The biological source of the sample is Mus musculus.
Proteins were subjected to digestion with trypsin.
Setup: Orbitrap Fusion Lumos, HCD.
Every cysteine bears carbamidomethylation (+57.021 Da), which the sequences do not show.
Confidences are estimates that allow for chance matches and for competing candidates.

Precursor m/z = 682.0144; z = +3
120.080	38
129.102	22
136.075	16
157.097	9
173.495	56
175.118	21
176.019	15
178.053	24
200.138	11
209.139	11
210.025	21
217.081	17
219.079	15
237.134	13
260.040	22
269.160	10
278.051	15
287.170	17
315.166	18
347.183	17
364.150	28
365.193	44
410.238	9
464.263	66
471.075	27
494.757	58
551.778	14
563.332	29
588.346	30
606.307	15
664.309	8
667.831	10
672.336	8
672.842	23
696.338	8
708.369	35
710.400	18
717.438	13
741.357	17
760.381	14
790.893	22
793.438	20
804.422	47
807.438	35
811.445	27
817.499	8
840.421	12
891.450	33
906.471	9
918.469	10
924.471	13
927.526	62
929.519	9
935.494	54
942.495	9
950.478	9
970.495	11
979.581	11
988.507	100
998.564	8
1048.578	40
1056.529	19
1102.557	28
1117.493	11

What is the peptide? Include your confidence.
NLHVVFTMNPSSEGLKDR
Reliability: 99%

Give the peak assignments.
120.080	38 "imm F"
129.102	22 "none"
136.075	16 "none"
157.097	9 "none"
173.495	56 "none"
175.118	21 "y1"
176.019	15 "none"
178.053	24 "none"
200.138	11 "a2"
209.139	11 "int HV-CO"
210.025	21 "none"
217.081	17 "int SE"
219.079	15 "none"
237.134	13 "int HV"
260.040	22 "none"
269.160	10 "none"
278.051	15 "none"
287.170	17 "none"
315.166	18 "none"
347.183	17 "b3-H2O"
364.150	28 "none"
365.193	44 "b3"
410.238	9 "none"
464.263	66 "b4"
471.075	27 "none"
494.757	58 "y9(2+)"
551.778	14 "y10(2+)"
563.332	29 "b5"
588.346	30 "y5"
606.307	15 "y16(3+)"
664.309	8 "none"
667.831	10 "y12(2+)"
672.336	8 "none"
672.842	23 "none"
696.338	8 "none"
708.369	35 "none"
710.400	18 "b6"
717.438	13 "none"
741.357	17 "y13(2+)"
760.381	14 "none"
790.893	22 "y14(2+)"
793.438	20 "b7-H2O"
804.422	47 "y7"
807.438	35 "none"
811.445	27 "b7"
817.499	8 "none"
840.421	12 "y15(2+)"
891.450	33 "y8"
906.471	9 "none"
918.469	10 "none"
924.471	13 "b8-H2O"
927.526	62 "none"
929.519	9 "none"
935.494	54 "none"
942.495	9 "b8"
950.478	9 "none"
970.495	11 "y9-H2O"
979.581	11 "none"
988.507	100 "y9"
998.564	8 "none"
1048.578	40 "none"
1056.529	19 "b9"
1102.557	28 "y10"
1117.493	11 "none"